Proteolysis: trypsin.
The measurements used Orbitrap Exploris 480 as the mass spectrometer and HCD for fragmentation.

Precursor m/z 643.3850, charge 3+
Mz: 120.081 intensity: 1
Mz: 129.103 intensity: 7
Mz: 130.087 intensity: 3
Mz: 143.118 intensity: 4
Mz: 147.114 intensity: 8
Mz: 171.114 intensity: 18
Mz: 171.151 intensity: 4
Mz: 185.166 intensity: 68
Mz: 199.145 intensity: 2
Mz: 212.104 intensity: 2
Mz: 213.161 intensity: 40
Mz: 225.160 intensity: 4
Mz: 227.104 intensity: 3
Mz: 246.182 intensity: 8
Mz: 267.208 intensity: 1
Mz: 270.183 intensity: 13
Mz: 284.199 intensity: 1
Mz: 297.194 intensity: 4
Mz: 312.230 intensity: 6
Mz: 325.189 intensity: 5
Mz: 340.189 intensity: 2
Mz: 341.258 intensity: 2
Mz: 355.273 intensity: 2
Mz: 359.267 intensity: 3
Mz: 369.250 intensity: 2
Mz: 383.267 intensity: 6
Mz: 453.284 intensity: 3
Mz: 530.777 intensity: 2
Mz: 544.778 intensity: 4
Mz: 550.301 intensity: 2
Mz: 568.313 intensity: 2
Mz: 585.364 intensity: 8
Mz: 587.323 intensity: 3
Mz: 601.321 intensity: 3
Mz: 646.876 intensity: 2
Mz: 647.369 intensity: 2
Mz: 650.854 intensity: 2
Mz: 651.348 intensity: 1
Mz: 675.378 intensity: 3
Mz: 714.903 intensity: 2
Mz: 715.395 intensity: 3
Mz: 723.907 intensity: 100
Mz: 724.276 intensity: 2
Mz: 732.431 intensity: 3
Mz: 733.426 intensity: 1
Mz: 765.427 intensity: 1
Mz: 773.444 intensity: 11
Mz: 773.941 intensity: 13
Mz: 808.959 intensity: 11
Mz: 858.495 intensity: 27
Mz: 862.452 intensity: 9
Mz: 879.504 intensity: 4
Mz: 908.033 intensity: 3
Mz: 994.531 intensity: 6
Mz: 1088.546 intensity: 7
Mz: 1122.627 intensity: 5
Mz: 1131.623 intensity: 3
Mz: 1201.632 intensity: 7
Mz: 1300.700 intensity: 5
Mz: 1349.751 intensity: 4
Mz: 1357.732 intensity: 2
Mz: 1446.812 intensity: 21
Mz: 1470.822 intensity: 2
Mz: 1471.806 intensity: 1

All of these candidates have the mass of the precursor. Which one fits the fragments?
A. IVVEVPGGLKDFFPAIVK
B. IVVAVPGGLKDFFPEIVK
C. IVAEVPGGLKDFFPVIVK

IVVAVPGGLKDFFPEIVK, labeled B.

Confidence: 0.99
Ions assigned:
y13++	723.907
a2	185.166
b2	213.161
y16++	858.495
y13	1446.812
int. VA	171.114
y14++ M+1	773.941
int. VVA	270.183
y14++	773.444
y15++	808.959
y2	246.182
y5	585.364
y1	147.114
y1-H2O	129.103
y8	994.531
b4	383.267
b3	312.230
y9	1122.627
int. AVPG	325.189
int. VA-CO	143.118
y7	879.504
y12	1349.751
int. VV-CO	171.151
y17++	908.033
y3	359.267
y1-NH3	130.087
int. PE	227.104
int. PGGLK	453.284
y12++	675.378
y6	732.431
int. VV	199.145
int. PGG	212.104
int. PGGLKD	568.313
y3-H2O	341.258
int. PEI	340.189
int. VVAV	369.250
y11++	646.876
a4	355.273
y13-H2O++	714.903
immonium F	120.081